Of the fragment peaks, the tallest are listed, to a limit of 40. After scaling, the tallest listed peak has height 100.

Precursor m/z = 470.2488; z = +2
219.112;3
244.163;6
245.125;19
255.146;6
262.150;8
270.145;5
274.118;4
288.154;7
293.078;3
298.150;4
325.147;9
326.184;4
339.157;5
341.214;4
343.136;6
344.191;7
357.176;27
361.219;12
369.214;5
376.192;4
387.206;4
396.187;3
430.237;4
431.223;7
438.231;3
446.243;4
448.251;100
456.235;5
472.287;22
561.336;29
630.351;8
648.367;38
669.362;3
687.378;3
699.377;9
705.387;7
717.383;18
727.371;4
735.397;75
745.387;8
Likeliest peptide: GFSSISVSR, probability 99%
Mods: none; Molecular formula: C40H66N12O14; Calculated monoisotopic mass: 938.4821 Da; Precursor mass error: +1.0 ppm; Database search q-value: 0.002; Stretches of unproven order: G1-F2, S8-R9
Annotation: y2+ (262.150); y3+ (361.219); y4+ (448.251); y5+ (561.336); y6+ (648.367); y7+ (735.397); y2-NH3+ (245.125); y3-NH3+ (344.191); y4-H2O+ (430.237); y4-NH3+ (431.223); y6-H2O+ (630.351); y7-H2O+ (717.383); b3-H2O+ (274.118); SSI-H2O internal (270.145); SSI internal (288.154)

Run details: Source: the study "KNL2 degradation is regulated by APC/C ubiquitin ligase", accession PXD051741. Sample from Arabidopsis thaliana. Sample conditions: extract: IgG bead affinity purification, in-gel tryptic digest. Enzyme: trypsin. MS used: maXis.